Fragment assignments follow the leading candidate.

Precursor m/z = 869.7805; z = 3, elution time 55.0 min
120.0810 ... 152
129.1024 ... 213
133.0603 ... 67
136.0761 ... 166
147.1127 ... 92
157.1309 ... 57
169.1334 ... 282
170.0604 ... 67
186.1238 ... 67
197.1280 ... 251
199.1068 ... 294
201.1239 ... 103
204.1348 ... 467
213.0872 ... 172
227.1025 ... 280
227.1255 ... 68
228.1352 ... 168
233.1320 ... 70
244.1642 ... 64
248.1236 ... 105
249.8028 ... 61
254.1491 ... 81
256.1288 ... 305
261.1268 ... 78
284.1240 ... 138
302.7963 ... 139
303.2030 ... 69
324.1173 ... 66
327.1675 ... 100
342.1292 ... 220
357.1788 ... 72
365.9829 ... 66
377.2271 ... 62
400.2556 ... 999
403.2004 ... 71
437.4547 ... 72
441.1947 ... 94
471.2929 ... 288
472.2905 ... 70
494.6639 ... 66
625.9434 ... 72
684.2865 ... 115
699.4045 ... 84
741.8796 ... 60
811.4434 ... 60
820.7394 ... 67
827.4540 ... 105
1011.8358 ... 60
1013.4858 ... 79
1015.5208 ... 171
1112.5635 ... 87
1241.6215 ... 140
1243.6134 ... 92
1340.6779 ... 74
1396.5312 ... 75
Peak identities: y1 147.1127, y2 204.1348, y3 303.2030, y4 400.2556, y5 471.2929, y7 699.4045, y8 827.4540, b2 197.1280, b10 1112.5635, b12 1340.6779, y1-H2O 129.1024, y2-H2O 186.1238, a2 169.1334, internal PVG 254.1491, internal PEG 284.1240, internal EPD-H2O 324.1173, internal EPD 342.1292, internal EVQ 357.1788, internal PDVE 441.1947, internal PDEVQD 684.2865, imm F 120.0810
Putative peptide: VPEGFTLRPDVEPDEVQDIAPVGK
Conf.: 0.90
Modified residues: none
Mass error: -1.2 ppm
Share of listed intensity explained: 52%
Cleavages seen: 10 of 23
Precursor neutral mass: 2606.320 Da
Order not shown by the fragments: V1-P2, E3-D10, V11-E12, P13-V16, D18-I19

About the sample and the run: Trypsin shaving of 1e9 conidia for 5 min at 37 C, filtered, acidified, dried; nanoLC (C18, 90 min gradient) on Q Exactive HF, Top15 DDA, positive mode. Recorded for this sample: material: conidial surface peptides (trypsin shaving); medium: potato dextrose agar. Digested with trypsin. Acquired on Q Exactive HF.